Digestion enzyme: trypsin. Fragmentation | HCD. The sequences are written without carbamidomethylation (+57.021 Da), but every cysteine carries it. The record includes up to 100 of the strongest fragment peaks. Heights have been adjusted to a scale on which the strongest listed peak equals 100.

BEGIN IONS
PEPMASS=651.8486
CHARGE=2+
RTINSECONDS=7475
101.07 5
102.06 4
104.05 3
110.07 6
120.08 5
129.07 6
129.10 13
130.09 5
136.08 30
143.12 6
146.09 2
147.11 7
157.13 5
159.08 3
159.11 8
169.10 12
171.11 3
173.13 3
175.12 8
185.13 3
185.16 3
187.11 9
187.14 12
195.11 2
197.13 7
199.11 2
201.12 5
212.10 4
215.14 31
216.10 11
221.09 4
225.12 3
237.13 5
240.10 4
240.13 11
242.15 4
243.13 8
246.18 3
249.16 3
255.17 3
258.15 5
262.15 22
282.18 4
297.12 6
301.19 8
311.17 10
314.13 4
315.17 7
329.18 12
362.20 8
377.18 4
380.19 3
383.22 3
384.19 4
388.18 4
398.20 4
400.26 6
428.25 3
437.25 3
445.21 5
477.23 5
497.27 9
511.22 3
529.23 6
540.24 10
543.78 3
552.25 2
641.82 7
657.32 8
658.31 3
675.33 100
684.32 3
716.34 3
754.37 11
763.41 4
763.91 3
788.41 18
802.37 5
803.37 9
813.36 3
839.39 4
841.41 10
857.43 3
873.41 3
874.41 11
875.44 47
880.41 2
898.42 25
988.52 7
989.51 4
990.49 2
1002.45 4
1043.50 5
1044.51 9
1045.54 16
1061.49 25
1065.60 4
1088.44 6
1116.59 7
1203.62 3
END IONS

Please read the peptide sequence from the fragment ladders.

Precursor m/z 651.8486, charge 2+, neutral mass 1301.683 Da.

From the C-terminus, the y series, with water plus one proton (19.018) as its origin:
y1 147.11: +128.09 = K
y3 362.20: +215.09 = perhaps N + T, or Q + S (order unknown)
y4 477.23: +115.03 = D
y6 675.33: +198.10 = perhaps P + T (order unknown)
y7 788.41: +113.08 = L/I
y8 875.44: +87.03 = S
y9 988.52: +113.08 = L/I
y10 1045.54: +57.02 = G
y11 1116.59: +71.05 = A
y12 1203.62: +87.03 = S
From the final y ion to the full peptide (MH+): 99.07 = V

b series from the N-terminal end, starting value H+ (1.007):
b2 187.11: +186.10 = perhaps S + V (order unknown)
b3 258.15: +71.04 = A
b4 315.17: +57.02 = G
b5 428.25: +113.08 = L/I

Putting the steps together: VSAGLSL{198.10}D{215.09}K. This is not a full sequence. L is written for L/I.

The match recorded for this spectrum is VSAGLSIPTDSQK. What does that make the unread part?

198.10 = PT (calculated 198.100)
215.09 = SQ (calculated 215.091)
Its calculated mass is 1301.683 Da, and the precursor gives 1301.683.

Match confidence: high, 99%
Peak identities:
| m/z | ion |
|---|---|
| 101.07 | immonium Q |
| 129.10 | y1-H2O |
| 130.09 | y1-NH3 |
| 147.11 | y1 |
| 159.11 | a2 |
| 169.10 | b2-H2O |
| 187.11 | b2 |
| 216.10 | internal SAG |
| 240.13 | b3-H2O |
| 242.15 | internal AGL |
| 258.15 | b3 |
| 314.13 | internal PTD |
| 315.17 | b4 |
| 329.18 | internal SAGL |
| 362.20 | y3 |
| 400.26 | a5 |
| 428.25 | b5 |
| 477.23 | y4 |
| 497.27 | b6-H2O |
| 529.23 | internal PTDSQ |
| 657.32 | y6-H2O |
| 658.31 | y6-NH3 |
| 675.33 | y6 |
| 788.41 | y7 |
| 857.43 | y8-H2O |
| 875.44 | y8 |
| 988.52 | y9 |
| 1045.54 | y10 |
| 1116.59 | y11 |
| 1203.62 | y12 |